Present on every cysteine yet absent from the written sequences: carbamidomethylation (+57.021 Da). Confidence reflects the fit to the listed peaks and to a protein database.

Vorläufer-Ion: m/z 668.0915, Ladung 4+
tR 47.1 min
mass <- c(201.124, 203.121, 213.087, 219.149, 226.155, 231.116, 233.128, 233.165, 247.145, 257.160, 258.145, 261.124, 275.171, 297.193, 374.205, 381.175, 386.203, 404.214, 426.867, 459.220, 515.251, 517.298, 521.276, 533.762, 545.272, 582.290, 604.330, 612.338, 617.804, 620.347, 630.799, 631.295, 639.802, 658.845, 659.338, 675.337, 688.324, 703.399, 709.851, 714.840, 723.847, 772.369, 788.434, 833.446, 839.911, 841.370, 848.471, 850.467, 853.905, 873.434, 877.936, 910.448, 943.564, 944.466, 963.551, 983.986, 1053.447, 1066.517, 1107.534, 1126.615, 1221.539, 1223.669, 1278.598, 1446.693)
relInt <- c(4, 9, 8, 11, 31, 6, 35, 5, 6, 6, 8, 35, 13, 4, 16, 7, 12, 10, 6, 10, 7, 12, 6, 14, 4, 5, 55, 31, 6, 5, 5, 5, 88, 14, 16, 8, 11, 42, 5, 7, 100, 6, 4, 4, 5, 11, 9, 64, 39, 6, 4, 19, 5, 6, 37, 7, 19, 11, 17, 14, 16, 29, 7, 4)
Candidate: PKPAKQEGDDPDPAPYLFVSLEQK
Certainty: 0.99
Other candidates: n/a
Modified residues: none
Formula: C121H185N29O39
Calculated mass: 2668.3384 Da
Precursor error: -0.6 ppm
Explained intensity: 83%
Organism: Psylliodes chrysocephalus
Observed mass: 2668.337 Da
Fragment matches: 723.847 -> b14++, 639.802 -> b12++, 850.467 -> y7, 604.330 -> y5, 703.399 -> y6, 853.905 -> b16++, 963.551 -> y8, 233.128 -> int(PY-CO), 261.124 -> int(PY), 612.338 -> y10++, 226.155 -> b2, 1223.669 -> y10, 910.448 -> b17++, 374.205 -> int(PYL), 533.762 -> b10++, 1126.615 -> y9, 275.171 -> y2, 517.298 -> y4, 386.203 -> y3-H2O, 688.324 -> b13++, 219.149 -> int(FV-CO), 1066.517 -> b10, 404.214 -> y3, 459.220 -> b13+++, 213.087 -> int(DP), 258.145 -> y2-NH3, 983.986 -> b18++, 515.251 -> b15+++, 1278.598 -> b12, 381.175 -> int(PDPA), 714.840 -> b14-H2O++, 426.867 -> b12+++, 772.369 -> b15++, 257.160 -> y2-H2O, 521.276 -> int(PYLF), 247.145 -> int(FV), 631.295 -> b12-H2O++ isotope, 630.799 -> b12-H2O++, 620.347 -> int(PYLFV), 582.290 -> b11++, 201.124 -> int(SL), 297.193 -> int(KPA), 833.446 -> y7-NH3, 1446.693 -> b14

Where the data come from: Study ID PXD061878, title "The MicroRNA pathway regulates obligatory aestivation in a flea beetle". The biological material was derived from Psylliodes chrysocephalus. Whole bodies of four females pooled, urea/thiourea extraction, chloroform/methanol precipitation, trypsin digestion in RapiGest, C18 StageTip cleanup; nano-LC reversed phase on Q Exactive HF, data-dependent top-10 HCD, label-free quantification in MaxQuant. Sample conditions: material: whole body, adult females (pool of 4). Proteins were proteolysed with trypsin. Acquired with HCD fragmentation.